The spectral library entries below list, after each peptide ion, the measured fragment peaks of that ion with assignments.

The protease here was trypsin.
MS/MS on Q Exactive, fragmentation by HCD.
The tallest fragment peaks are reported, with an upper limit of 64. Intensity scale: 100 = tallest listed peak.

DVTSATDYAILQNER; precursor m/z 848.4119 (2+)
- 1380.673 = 19% (y12)
- 1370.647 = 16%
- 1354.602 = 19%
- 1353.597 = 15%
- 1293.642 = 20% (y11)
- 1222.606 = 52% (y10)
- 1186.507 = 11%
- 1136.550 = 15%
- 1121.559 = 30% (y9)
- 1049.521 = 11%
- 1006.533 = 49% (y8)
- 843.466 = 48% (y7)
- 816.962 = 17%
- 816.466 = 14%
- 772.430 = 31% (y6)
- 741.451 = 14%
- 680.362 = 10%
- 678.318 = 36%
- 677.302 = 22%
- 668.380 = 15%
- 667.877 = 13%
- 659.346 = 58% (y5)
- 546.263 = 35% (y4)
- 456.208 = 16% (b5-H2O)
- 418.203 = 16% (y3)
- 385.171 = 17% (b4-H2O)
- 367.161 = 14%
- 362.174 = 12%
- 355.160 = 13%
- 316.150 = 13% (b3)
- 298.139 = 15% (b3-H2O)
- 286.139 = 10%
- 284.124 = 14%
- 261.126 = 14%
- 260.196 = 23%
- 258.145 = 11%
- 246.181 = 19%
- 243.134 = 100%
- 242.113 = 16%
- 235.119 = 16%
- 229.118 = 10%
- 227.175 = 29%
- 226.118 = 13%
- 219.112 = 10%
- 215.139 = 67%
- 215.103 = 45% (b2)
- 201.123 = 16%
- 199.180 = 25%
- 197.128 = 16%
- 187.144 = 10%
- 187.108 = 66% (a2)
- 175.119 = 31% (y1)
- 173.128 = 10%
- 171.076 = 23%
- 169.133 = 11%
- 169.097 = 16%
- 159.091 = 13%
- 159.076 = 10%
- 147.113 = 38%
- 141.102 = 15%
- 136.076 = 46% (imm. Y)
- 130.086 = 20%
- 129.102 = 50%
- 120.081 = 43%
How sure: 99%

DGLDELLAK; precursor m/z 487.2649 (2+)
- 688.386 = 5% (y6)
- 674.398 = 5%
- 573.366 = 3% (y5)
- 471.246 = 2% (LDEL internal)
- 444.318 = 2% (y4)
- 389.250 = 2%
- 378.190 = 1%
- 358.161 = 6% (LDE internal)
- 331.234 = 2% (y3)
- 306.108 = 1%
- 282.181 = 3%
- 270.156 = 5%
- 258.145 = 2% (a3)
- 245.077 = 4%
- 240.134 = 4%
- 229.118 = 2%
- 218.150 = 6% (y2)
- 215.139 = 2%
- 202.107 = 1%
- 201.123 = 4% (y2-NH3)
- 200.139 = 2% (y2-H2O)
- 199.180 = 4%
- 187.144 = 2%
- 187.108 = 5%
- 186.087 = 1%
- 185.165 = 2%
- 175.119 = 8%
- 173.128 = 6%
- 173.056 = 4% (b2)
- 171.112 = 2%
- 169.133 = 2%
- 169.097 = 2%
- 159.113 = 4%
- 159.092 = 5%
- 158.092 = 2%
- 157.134 = 2%
- 155.118 = 2%
- 147.113 = 9% (y1)
- 145.061 = 4% (a2)
- 143.118 = 6%
- 141.102 = 3%
- 136.076 = 13%
- 130.086 = 5% (y1-NH3)
- 130.065 = 3%
- 129.102 = 12% (y1-H2O)
- 127.050 = 1%
- 123.117 = 1%
- 120.081 = 20%
- 115.087 = 1%
- 110.072 = 4%
- 104.053 = 1%
- 102.055 = 3% (imm. E)
- 101.071 = 2%
- 91.969 = 3%
- 88.040 = 5% (a1)
- 87.056 = 2%
- 86.097 = 100% (imm. L/I)
- 85.040 = 1%
- 84.081 = 9% (imm. K-NH3)
- 84.045 = 4% (imm. E-H2O)
- 74.061 = 3%
- 72.081 = 31%
- 70.066 = 16%
- 69.070 = 1%
How sure: 99%

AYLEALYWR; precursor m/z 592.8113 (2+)
- 950.508 = 25% (y7)
- 837.424 = 32% (y6)
- 819.414 = 3% (y6-H2O)
- 757.455 = 4%
- 708.381 = 40% (y5)
- 637.345 = 16% (y4)
- 628.413 = 2%
- 545.302 = 2%
- 524.261 = 15% (y3)
- 507.235 = 4% (y3-NH3)
- 477.234 = 3% (b4)
- 361.198 = 9% (y2)
- 355.069 = 6%
- 350.151 = 3% (YW internal)
- 348.191 = 8% (b3)
- 344.171 = 10% (y2-NH3)
- 331.198 = 3%
- 327.145 = 3%
- 322.155 = 2% (YW-CO internal)
- 316.150 = 3%
- 314.171 = 11% (LEA internal)
- 303.170 = 4%
- 285.009 = 3%
- 277.154 = 5% (YL internal)
- 260.106 = 2%
- 251.121 = 2%
- 249.159 = 9% (YL-CO internal)
- 243.134 = 18% (LE internal)
- 235.107 = 52% (b2)
- 233.165 = 13%
- 215.139 = 16% (LE-CO internal)
- 207.113 = 93% (a2)
- 201.123 = 6%
- 201.087 = 5% (EA internal)
- 187.071 = 3%
- 186.124 = 2%
- 185.128 = 2% (AL internal)
- 184.108 = 2%
- 175.119 = 25% (y1)
- 173.128 = 4%
- 170.060 = 3%
- 167.081 = 3%
- 159.091 = 9% (imm. W)
- 159.076 = 3%
- 158.092 = 4% (y1-NH3)
- 157.133 = 3% (AL-CO internal)
- 147.113 = 7%
- 143.118 = 2%
- 136.076 = 100% (imm. Y)
- 130.086 = 5%
- 130.065 = 6%
- 129.102 = 11%
- 120.081 = 43%
- 119.049 = 3%
- 116.071 = 2%
- 110.072 = 4%
- 104.053 = 3%
- 102.055 = 5% (imm. E)
- 101.071 = 6%
- 91.970 = 3%
- 91.055 = 3%
- 86.097 = 88% (imm. L/I)
- 84.081 = 8%
- 84.045 = 6% (imm. E-H2O)
How sure: 99%

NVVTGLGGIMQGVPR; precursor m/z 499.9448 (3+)
- 914.486 = 14% (y9)
- 820.409 = 7%
- 698.381 = 6% (b8)
- 687.362 = 31% (y6)
- 662.369 = 16%
- 661.365 = 9%
- 645.406 = 11%
- 638.349 = 8%
- 564.313 = 6%
- 556.319 = 35% (y5)
- 539.290 = 12% (y5-NH3)
- 530.786 = 9%
- 491.260 = 6%
- 428.261 = 61% (y4)
- 331.688 = 7%
- 322.187 = 7%
- 313.186 = 10% (b3)
- 288.202 = 8%
- 272.172 = 34% (y2)
- 269.658 = 7%
- 260.106 = 9%
- 258.144 = 8% (VTG internal)
- 255.145 = 34% (y2-NH3)
- 240.134 = 16% (VTG-H2O internal)
- 235.107 = 9%
- 233.164 = 8%
- 229.118 = 7%
- 228.134 = 12% (GLG internal)
- 214.118 = 39% (b2)
- 213.159 = 7%
- 211.144 = 10%
- 202.107 = 8%
- 201.123 = 27%
- 200.139 = 18%
- 199.181 = 12%
- 187.144 = 15%
- 186.124 = 79% (y3++)
- 186.087 = 6%
- 185.165 = 12%
- 183.149 = 16%
- 183.113 = 10%
- 175.119 = 36% (y1)
- 173.128 = 12%
- 171.113 = 12%
- 169.133 = 8%
- 169.097 = 15%
- 159.091 = 11%
- 159.076 = 8%
- 158.092 = 10% (y1-NH3)
- 157.133 = 10%
- 147.113 = 33%
- 143.118 = 23%
- 141.102 = 13%
- 136.076 = 100%
- 130.086 = 17%
- 130.065 = 17%
- 129.102 = 39%
- 127.087 = 11%
- 123.117 = 7%
- 120.081 = 100%
- 115.087 = 6%
- 112.087 = 7% (imm. R-NH3)
- 110.072 = 25%
- 104.053 = 38% (imm. M)
How sure: 99%